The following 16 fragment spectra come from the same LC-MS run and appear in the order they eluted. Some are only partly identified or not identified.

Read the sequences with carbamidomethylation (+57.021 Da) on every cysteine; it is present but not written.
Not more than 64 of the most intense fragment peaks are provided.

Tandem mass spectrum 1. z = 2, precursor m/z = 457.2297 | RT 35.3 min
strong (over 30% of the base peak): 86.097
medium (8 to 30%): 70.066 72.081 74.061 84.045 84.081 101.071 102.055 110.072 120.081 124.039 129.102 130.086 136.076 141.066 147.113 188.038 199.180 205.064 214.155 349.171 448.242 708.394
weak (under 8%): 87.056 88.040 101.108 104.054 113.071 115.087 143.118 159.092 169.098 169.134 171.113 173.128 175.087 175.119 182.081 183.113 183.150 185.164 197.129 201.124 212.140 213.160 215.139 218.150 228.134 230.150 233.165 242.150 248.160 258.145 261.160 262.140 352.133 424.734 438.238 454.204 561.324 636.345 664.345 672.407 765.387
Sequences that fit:
#1 GM(+15.99)FIVSDK isolated at M+1 [0.99]
Modifications: oxidation on M2
Monoisotopic mass: 911.4423 Da
Measured neutral mass: 912.445 Da (M+1 peak)
Labelled peaks:
  72.081 imm. V
  84.081 imm. K-NH3
  86.097 imm. L/I
  88.040 imm. D
  101.108 imm. K
  104.054 imm. M
  120.081 imm. F
  129.102 y1-H2O
  130.086 y1-NH3
  141.066 b2-CH4SO
  147.113 y1
  185.164 int(IV-CO)
  205.064 b2
  213.160 int(IV)
  233.165 int(FI-CO)
  261.160 int(FI)
  262.140 y2
  349.171 y3
  352.133 b3
  448.242 y4
  561.324 y5
  708.394 y6

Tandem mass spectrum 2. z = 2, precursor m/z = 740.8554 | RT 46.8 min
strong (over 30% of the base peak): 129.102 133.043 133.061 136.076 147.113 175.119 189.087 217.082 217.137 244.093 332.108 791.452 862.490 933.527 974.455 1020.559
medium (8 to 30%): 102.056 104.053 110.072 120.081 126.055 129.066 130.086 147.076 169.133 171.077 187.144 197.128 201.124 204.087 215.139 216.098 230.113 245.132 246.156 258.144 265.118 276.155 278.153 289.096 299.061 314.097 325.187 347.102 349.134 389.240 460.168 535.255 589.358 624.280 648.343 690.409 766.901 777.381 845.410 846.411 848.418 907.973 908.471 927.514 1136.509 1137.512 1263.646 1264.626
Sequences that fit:
#1 LTQCQAELEQMK isolated at M+2 [0.99]
Modifications: only the fixed ones
Monoisotopic mass: 1477.6905 Da
Protein match: Ankyrin repeat protein 1 (GL50803_0017288, A0A644F926)
Residues: 318-329
Measured neutral mass: 1479.696 Da (M+2 peak)
Labelled peaks:
  102.056 imm. E
  104.053 imm. M
  129.102 y1-H2O
  130.086 y1-NH3
  133.043 imm. C(cam)
  147.113 y1
  187.144 a2
  197.128 b2-H2O
  215.139 b2
  278.153 y2
  325.187 b3-H2O
  535.255 y4
  624.280 y10-NH3++
  648.343 y5
  777.381 y6
  848.418 y7
  1136.509 y9
  1137.512 y9 13C

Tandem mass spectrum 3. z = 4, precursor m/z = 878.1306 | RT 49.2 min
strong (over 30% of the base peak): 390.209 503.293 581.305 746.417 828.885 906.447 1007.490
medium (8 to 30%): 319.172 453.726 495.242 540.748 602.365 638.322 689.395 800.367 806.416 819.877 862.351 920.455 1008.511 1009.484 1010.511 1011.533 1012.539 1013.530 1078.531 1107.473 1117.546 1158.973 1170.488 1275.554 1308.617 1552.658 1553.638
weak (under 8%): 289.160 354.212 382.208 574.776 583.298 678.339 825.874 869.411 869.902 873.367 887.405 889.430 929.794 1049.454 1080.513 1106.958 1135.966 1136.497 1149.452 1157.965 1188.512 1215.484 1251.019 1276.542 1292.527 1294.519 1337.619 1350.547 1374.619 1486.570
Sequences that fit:
#1 VHSTGVGPANCIDECKENEDGCATCGSVIAGSR isolated at M+2 [0.99]
Modifications: only the fixed ones
Monoisotopic mass: 3506.4919 Da
Protein match: High cysteine membrane protein Group 1 (GL50803_0016318, A8BEV3)
Residues: 1765-1797
Measured neutral mass: 3508.493 Da (M+2 peak)
Labelled peaks:
  319.172 y3
  390.209 y4
  453.726 y9++
  495.242 y10-H2O++
  503.293 y5
  540.748 b11++
  581.305 b6
  602.365 y6
  638.322 b7
  689.395 y7
  746.417 y8
  806.416 b9
  873.367 parent-NH3++++
  889.430 y9-NH3
  906.447 y9
  920.455 b10
  1007.490 y10
  1049.454 b19++
  1078.531 y11
  1106.958 b20++
  1149.452 y21-NH3++
  1157.965 y21++
  1215.484 b22++
  1251.019 b23++
  1292.527 b24-H2O++
  1294.519 y23++
  1308.617 b13

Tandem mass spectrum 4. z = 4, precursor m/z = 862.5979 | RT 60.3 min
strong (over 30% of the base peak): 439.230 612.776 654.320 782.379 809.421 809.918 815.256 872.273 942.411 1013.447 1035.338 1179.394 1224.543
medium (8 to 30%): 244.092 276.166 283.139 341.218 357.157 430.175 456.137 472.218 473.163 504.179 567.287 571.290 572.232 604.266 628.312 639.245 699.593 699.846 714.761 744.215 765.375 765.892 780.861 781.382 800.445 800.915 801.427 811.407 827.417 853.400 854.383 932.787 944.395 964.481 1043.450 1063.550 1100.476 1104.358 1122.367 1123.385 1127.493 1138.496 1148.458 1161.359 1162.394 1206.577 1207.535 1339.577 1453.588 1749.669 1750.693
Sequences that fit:
#1 N(+0.98)GCHCNAGYSGPTCLVNENDPNACQSQYTR isolated at M+2 [0.75]
#2 NGCHCN(+0.98)AGYSGPTCLVNENDPNACQSQYTR isolated at M+2 [0.10]
Protein match: High cysteine membrane protein Group 2 (GL50803_0024880, A8B2I7)
Residues: 236-265
Measured neutral mass: 3446.362 Da (M+2 peak)
Labelled peaks for the leading candidate:
  244.092 int(NE)
  276.166 y2
  283.139 int(PNA)
  439.230 y3
  473.163 int(NEND)
  567.287 y4
  571.290 int(PTCLV)
  604.266 y10-NH3++
  612.776 y10++
  654.320 y5
  744.215 b6
  782.379 y6
  815.256 b7
  872.273 b8
  942.411 y7
  1013.447 y8
  1035.338 b9
  1104.358 b10-H2O
  1122.367 b10
  1127.493 y9
  1179.394 b11
  1224.543 y10
  1339.577 y11
  1749.669 b16

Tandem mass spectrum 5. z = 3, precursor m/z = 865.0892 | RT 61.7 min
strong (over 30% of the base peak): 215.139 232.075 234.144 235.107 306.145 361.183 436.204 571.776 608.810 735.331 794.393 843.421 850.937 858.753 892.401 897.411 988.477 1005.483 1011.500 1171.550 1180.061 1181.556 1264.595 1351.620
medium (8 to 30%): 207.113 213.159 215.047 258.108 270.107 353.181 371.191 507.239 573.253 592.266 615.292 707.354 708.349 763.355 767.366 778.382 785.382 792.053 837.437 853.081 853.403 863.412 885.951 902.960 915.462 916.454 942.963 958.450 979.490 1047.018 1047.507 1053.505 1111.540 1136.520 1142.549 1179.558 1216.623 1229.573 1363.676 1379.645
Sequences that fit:
#1 ELQEAHDKIDALSHLEQQASDSK isolated at M+1 [0.99]
Modifications: none
Monoisotopic mass: 2591.2463 Da
Protein match: Axoneme-associated protein GASP-180 (GL50803_0013475, A0A644F9I4)
Measured neutral mass: 2592.246 Da (M+1 peak)
Labelled peaks:
  215.139 a2
  234.144 y2
  258.108 int(QE)
  353.181 b3-H2O
  371.191 b3
  436.204 y4
  507.239 y5
  571.776 y10++
  615.292 y11++
  707.354 y13++
  763.355 y7
  785.382 b14-H2O++
  794.393 b14++
  850.937 b15++
  858.753 parent-H2O+++
  892.401 y8
  915.462 b16++
  942.963 y17++
  979.490 b17++
  1005.483 y9
  1011.500 y18++
  1047.018 y19++
  1047.507 b9-NH3
  1111.540 y20++
  1142.549 y10
  1171.550 b21-NH3++
  1179.558 b10
  1180.061 b21++
  1229.573 y11
  1363.676 b12

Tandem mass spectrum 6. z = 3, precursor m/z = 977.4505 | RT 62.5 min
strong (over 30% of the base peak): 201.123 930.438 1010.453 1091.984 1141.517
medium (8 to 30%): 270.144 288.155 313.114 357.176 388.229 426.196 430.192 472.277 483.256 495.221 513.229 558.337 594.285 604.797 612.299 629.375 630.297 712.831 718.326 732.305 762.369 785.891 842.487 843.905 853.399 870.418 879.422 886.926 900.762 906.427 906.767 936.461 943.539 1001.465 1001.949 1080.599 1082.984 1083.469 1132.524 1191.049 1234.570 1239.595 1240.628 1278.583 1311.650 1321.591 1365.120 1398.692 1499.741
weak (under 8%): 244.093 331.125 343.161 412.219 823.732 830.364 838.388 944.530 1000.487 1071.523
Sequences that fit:
#1 SLSSSSVVYCSSDATSACHTGGVAGIVNR isolated at M+1 [0.99]
Modifications: only the fixed ones
Monoisotopic mass: 2928.3342 Da
Protein match: Uncharacterized protein (GL50803_0013922, A8BRW1)
Residues: 314-342
Measured neutral mass: 2929.330 Da (M+1 peak)
Labelled peaks:
  201.123 b2
  270.144 b3-H2O
  288.155 b3
  357.176 b4-H2O
  388.229 y3
  558.337 y5
  612.299 y12-NH3++
  629.375 y6
  785.891 y16++
  842.487 y9
  886.926 y18++
  930.438 y19++
  943.539 y10
  1001.949 y20-NH3++
  1010.453 y20++
  1080.599 y11
  1082.984 y21-H2O++
  1083.469 y21-NH3++
  1091.984 y21++
  1132.524 y22-H2O++
  1141.517 y22++
  1191.049 y23++
  1234.570 y24++
  1240.628 y12
  1311.650 y13
  1321.591 y26++
  1365.120 y27++
  1398.692 y14
  1499.741 y15

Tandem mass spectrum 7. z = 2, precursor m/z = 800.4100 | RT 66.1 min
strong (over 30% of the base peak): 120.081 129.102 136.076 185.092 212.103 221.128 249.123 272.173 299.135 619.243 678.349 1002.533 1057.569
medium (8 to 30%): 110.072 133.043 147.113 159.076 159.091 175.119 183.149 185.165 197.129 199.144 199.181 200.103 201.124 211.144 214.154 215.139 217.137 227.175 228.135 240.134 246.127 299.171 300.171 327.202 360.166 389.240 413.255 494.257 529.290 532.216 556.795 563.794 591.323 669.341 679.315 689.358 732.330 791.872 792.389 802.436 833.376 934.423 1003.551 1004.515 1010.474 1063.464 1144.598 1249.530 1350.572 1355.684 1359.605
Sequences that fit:
#1 MIPNSPSALTDINAR [0.80]
Measured neutral mass: 1598.805 Da
Labelled peaks:
  175.119 y1
  217.137 a2
  529.290 y10++
  563.794 y11-H2O++
  669.341 y13-H2O++
  678.349 y13++
  689.358 y6
  802.436 y7
  1057.569 y10
  1144.598 y11
  1355.684 y13

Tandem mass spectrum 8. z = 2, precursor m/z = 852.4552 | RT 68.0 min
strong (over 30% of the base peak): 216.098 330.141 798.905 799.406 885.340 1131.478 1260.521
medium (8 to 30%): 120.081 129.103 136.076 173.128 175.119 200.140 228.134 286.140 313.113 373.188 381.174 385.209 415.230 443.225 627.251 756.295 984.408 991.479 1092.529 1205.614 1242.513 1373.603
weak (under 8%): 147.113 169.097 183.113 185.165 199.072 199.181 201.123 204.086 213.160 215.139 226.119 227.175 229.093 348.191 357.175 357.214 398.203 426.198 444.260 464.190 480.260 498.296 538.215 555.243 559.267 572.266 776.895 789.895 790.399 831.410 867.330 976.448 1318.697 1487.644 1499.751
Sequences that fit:
#1 LGDVLITGSNATSDAIR isolated at M+1 [0.90]
Modifications: none
Monoisotopic mass: 1701.8897 Da
Protein match: U3 small nucleolar ribonucleoprotein MPP10 (GL50803_009274, A8BAI4)
Residues: 329-345
Measured neutral mass: 1702.896 Da (M+1 peak)
Labelled peaks:
  175.119 y1
  286.140 b3
  357.214 a4
  385.209 b4
  498.296 b5
  991.479 y10
  1092.529 y11
  1205.614 y12
  1318.697 y13

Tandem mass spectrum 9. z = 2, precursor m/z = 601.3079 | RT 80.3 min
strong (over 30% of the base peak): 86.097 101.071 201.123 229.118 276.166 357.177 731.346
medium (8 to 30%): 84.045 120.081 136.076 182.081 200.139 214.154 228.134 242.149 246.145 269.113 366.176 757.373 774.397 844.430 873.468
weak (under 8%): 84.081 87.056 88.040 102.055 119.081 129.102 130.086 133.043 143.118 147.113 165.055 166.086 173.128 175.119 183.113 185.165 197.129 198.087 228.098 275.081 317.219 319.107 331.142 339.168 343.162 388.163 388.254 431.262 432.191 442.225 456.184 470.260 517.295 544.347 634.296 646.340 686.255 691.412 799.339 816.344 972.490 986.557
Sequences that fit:
#1 DLQLPGWDTR isolated at M+1 [0.98]
Modifications: none
Monoisotopic mass: 1199.5935 Da
Protein match: Phosphoglucomutase (GL50803_0017254, E2RU18)
Residues: 573-582
Measured neutral mass: 1200.601 Da (M+1 peak)
Labelled peaks:
  84.045 imm. Q-NH3
  86.097 imm. L/I
  88.040 a1
  101.071 imm. Q
  175.119 y1
  201.123 a2
  214.154 int(LQ-CO)
  229.118 b2
  242.149 int(LQ)
  276.166 y2
  339.168 b3-H2O
  357.177 b3
  366.176 y6++
  456.184 int(PGWD)
  470.260 b4
  634.296 y5
  731.346 y6
  844.430 y7
  972.490 y8

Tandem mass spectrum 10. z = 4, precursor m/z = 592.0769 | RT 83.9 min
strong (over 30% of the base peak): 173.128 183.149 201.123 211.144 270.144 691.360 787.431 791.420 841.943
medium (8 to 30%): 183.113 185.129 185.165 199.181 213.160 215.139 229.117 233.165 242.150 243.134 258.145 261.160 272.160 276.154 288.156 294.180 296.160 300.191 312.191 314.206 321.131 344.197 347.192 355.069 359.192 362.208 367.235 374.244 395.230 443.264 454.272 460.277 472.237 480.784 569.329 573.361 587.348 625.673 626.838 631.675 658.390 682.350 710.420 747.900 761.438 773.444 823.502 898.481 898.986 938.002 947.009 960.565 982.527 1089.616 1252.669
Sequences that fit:
#1 LSSIAPLTSLEYEHLHLLAEK isolated at M+1 [0.99]
Modifications: none
Monoisotopic mass: 2363.2737 Da
Protein match: Pyruvate kinase (GL50803_003206, A8BW44)
Residues: 206-226
Measured neutral mass: 2364.278 Da (M+1 peak)
Labelled peaks:
  173.128 a2
  183.113 b2-H2O
  183.149 int(PL-CO)
  185.129 int(IA)
  201.123 b2
  211.144 int(PL)
  215.139 int(LT)
  243.134 int(LE)
  258.145 y2-H2O
  270.144 b3-H2O
  272.160 int(SIA)
  276.154 y2
  288.156 b3
  294.180 int(PLT-H2O)
  312.191 int(PLT)
  347.192 y3
  359.192 int(SSIA)
  460.277 y4
  480.784 y8++
  569.329 b6
  573.361 y5
  626.838 y10++
  631.675 y16+++
  682.350 y11-H2O++
  691.360 y11++
  710.420 y6
  747.900 y12++
  791.420 y13++
  823.502 y7
  841.943 y14++
  898.481 y15++
  898.986 y15++ 13C
  938.002 y16-H2O++
  947.009 y16++
  960.565 y8
  982.527 y17++
  1252.669 y10

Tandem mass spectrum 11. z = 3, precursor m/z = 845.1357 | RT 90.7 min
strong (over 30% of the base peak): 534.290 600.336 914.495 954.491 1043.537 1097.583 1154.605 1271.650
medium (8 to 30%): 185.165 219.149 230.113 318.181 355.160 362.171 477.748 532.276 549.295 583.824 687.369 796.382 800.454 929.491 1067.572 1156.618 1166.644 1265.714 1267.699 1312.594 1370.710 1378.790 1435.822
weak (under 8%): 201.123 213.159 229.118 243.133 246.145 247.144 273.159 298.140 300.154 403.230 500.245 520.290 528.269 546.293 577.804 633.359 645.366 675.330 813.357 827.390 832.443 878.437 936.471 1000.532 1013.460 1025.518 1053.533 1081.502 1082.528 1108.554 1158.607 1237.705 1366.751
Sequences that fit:
#1 ELLRDPTEIVVIGPAELSPEQVK isolated at M+1 [0.99]
Modifications: none
Monoisotopic mass: 2531.3847 Da
Protein match: PX domain-containing protein (GL50803_0016596, A8B341)
Residues: 423-445
Measured neutral mass: 2532.385 Da (M+1 peak)
Labelled peaks:
  185.165 int(IV-CO)
  201.123 int(LS)
  213.159 int(IV)
  243.133 b2
  298.140 int(PAE)
  355.160 int(PEQ)
  477.748 b8++
  534.290 b9++
  549.295 y10++
  577.804 y11++
  583.824 b10++
  600.336 y5
  633.359 b11++
  687.369 y6
  800.454 y7
  929.491 y8
  936.471 b8-H2O
  954.491 b8
  1000.532 y9
  1067.572 b9
  1097.583 y10
  1154.605 y11
  1166.644 b10
  1265.714 b11
  1267.699 y12
  1366.751 y13
  1378.790 b12
  1435.822 b13

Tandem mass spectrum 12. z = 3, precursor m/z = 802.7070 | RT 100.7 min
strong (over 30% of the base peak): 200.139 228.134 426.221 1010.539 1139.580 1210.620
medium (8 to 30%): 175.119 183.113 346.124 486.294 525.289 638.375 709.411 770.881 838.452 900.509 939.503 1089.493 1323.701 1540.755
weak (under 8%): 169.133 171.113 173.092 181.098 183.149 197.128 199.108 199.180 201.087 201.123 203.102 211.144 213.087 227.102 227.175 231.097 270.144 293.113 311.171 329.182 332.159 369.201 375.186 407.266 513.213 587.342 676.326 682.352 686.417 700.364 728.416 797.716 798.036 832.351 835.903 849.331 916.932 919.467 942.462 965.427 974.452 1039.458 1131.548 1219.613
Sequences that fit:
#1 NITEDYEGCLAEATEAIVGGHR isolated at M+1 [0.99]
Modifications: only the fixed ones
Monoisotopic mass: 2404.0965 Da
Protein match: Uncharacterized protein (GL50803_008726, A8BUF3)
Residues: 834-855
Measured neutral mass: 2405.099 Da (M+1 peak)
Labelled peaks:
  173.092 int(AT)
  175.119 y1
  200.139 a2
  201.087 int(AE)
  203.102 int(TE-CO)
  213.087 int(TE-H2O)
  228.134 b2
  231.097 int(TE)
  293.113 int(YE)
  311.171 b3-H2O
  329.182 b3
  346.124 int(TED)
  369.201 y3
  426.221 y4
  525.289 y5
  638.375 y6
  709.411 y7
  770.881 y15++
  838.452 y8
  916.932 y17++
  939.503 y9
  974.452 y18++
  1010.539 y10
  1089.493 y20++
  1139.580 y11
  1210.620 y12
  1323.701 y13
  1540.755 y15

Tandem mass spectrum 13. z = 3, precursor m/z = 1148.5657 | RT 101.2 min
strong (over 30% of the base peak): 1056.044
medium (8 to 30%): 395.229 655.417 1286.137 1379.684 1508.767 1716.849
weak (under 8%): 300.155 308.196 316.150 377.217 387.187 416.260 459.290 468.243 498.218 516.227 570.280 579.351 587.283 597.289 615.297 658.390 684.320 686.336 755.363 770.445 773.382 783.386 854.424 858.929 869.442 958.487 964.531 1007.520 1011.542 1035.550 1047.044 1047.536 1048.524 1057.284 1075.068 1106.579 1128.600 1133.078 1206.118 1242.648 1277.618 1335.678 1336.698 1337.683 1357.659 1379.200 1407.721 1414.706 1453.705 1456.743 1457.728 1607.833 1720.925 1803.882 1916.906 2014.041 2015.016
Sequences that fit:
#1 AEVTDVASVCFDGANSVLVTAETAAGHDPVNVVK isolated at M+1 [0.99]
Modifications: only the fixed ones
Monoisotopic mass: 3441.6722 Da
Protein match: Pyruvate kinase (GL50803_0017143, A8B498)
Residues: 336-369
Measured neutral mass: 3442.675 Da (M+1 peak)
Labelled peaks:
  300.155 b3
  316.150 int(VTD)
  377.217 y7-NH3++
  387.187 int(TDVA)
  459.290 y4
  498.218 b5-H2O
  516.227 b5
  597.289 b6-H2O
  615.297 b6
  655.417 y6
  686.336 b7
  755.363 b8-H2O
  770.445 y7
  773.382 b8
  854.424 b9-H2O
  964.531 y9
  1035.550 y10
  1075.068 y22++
  1106.579 y11
  1206.118 y24++
  1277.618 y25-NH3++
  1286.137 y25++
  1335.678 y26++
  1336.698 y13
  1379.200 y27++
  1407.721 y14
  1414.706 y28++
  1508.767 y15
  1607.833 y16
  1720.925 y17
  1916.906 b19-H2O

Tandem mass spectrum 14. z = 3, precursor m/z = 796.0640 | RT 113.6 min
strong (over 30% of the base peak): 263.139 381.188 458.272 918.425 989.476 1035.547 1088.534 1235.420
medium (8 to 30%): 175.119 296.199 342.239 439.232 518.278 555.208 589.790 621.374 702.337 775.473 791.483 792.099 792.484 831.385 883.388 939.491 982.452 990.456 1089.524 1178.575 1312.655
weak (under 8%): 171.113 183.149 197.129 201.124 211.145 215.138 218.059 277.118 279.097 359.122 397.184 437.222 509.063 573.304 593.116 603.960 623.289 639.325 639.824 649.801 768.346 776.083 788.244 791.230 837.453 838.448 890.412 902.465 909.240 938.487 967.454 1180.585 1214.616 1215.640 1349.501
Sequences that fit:
#1 YDFEQSLVITVVASEEDPSVR isolated at M+3 [0.99]
Modifications: none
Monoisotopic mass: 2382.1591 Da
Protein match: Uncharacterized protein (GL50803_0011354, A8BFE9)
Residues: 190-210
Measured neutral mass: 2385.170 Da (M+3 peak)
Labelled peaks:
  175.119 y1
  279.097 b2
  458.272 y4
  555.208 b4
  573.304 y5
  702.337 y6
  831.385 y7
  883.388 b7
  918.425 y8
  982.452 b8
  1088.534 y10
  1178.575 b10-H2O

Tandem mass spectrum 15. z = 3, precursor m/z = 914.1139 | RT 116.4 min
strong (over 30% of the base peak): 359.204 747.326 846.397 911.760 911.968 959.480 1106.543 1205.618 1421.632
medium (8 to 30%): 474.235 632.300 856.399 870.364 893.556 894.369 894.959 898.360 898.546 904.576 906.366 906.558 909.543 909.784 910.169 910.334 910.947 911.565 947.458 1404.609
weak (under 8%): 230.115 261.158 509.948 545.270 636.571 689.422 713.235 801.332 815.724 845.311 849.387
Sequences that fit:
#1 QLWEQYVTNSDGIVFLVDSADPSR isolated at M+1 [0.90]
Modifications: none
Monoisotopic mass: 2738.3188 Da
Measured neutral mass: 2739.320 Da (M+1 peak)
Labelled peaks:
  261.158 int(FL)
  359.204 y3
  474.235 y4
  545.270 y5
  632.300 y6
  747.326 y7
  846.397 y8
  947.458 b7
  959.480 y9
  1106.543 y10
  1205.618 y11
  1404.609 b12-NH3
  1421.632 b12

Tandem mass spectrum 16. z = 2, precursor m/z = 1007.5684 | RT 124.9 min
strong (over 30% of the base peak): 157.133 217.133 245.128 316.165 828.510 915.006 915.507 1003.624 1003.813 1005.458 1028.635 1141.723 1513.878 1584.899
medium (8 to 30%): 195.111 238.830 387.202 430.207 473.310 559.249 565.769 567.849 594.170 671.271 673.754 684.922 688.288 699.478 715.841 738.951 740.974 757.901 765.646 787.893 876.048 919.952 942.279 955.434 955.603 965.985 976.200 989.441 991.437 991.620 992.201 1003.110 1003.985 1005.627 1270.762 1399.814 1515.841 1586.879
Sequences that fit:
#1 AIPFANEELSLELLNLVK isolated at M+1 [0.99]
Modifications: none
Monoisotopic mass: 2012.1194 Da
Protein match: H/ACA ribonucleoprotein complex subunit 2 (GL50803_0011287, A8BMJ0)
Residues: 7-24
Measured neutral mass: 2013.122 Da (M+1 peak)
Labelled peaks:
  157.133 a2
  316.165 int(PFA)
  430.207 int(PFAN)
  473.310 y4
  559.249 int(PFANE)
  699.478 y6
  915.006 y16++
  915.507 y16++ 13C
  1028.635 y9
  1141.723 y10
  1270.762 y11
  1399.814 y12
  1584.899 y14

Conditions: Taxonomy: Giardia lamblia ATCC 50803. Proteomic comparison of two UV-mutagenesis-derived, in vitro selected metronidazole-resistant Giardia intestinalis lines (M1, M2) and a spontaneous sensitive revertant (M1NR) with their parental line WB-C6, to find changes underlying metronidazole resistance. Four replicates per line were grown without metronidazole; M1 was also grown with 20 µM metronidazole. Conditions of this sample: material: trophozoite cells; medium: TYI-S-33; strain: WB-C6; genotype: parental, metronidazole sensitive. Protease used: trypsin. Recorded with HCD fragmentation (instrument: Q Exactive Plus).